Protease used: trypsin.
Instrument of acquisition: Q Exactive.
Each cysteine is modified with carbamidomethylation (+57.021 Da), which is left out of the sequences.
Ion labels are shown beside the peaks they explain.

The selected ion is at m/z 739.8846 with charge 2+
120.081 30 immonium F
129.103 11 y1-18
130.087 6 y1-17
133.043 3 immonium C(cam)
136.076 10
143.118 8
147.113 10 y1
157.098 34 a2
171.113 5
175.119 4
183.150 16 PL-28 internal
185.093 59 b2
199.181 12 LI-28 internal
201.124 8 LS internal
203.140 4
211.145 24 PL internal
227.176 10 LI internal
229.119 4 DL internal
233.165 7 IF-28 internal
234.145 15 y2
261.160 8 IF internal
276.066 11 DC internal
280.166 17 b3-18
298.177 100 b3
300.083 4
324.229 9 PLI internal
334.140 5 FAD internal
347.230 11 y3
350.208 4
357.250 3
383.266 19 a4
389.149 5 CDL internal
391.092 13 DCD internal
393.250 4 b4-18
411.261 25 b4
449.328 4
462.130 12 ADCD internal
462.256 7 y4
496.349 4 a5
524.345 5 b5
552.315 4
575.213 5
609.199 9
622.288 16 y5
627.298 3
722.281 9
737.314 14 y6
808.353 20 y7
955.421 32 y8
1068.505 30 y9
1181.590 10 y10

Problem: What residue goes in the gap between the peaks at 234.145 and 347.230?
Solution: Delta = 113.085; match: leucine or isoleucine (L/I) (residue mass 113.084).

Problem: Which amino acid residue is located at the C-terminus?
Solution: The residue is lysine (K).

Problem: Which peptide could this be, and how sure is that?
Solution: SPLIIFADCDLSK
Estimated confidence: very strong, 99%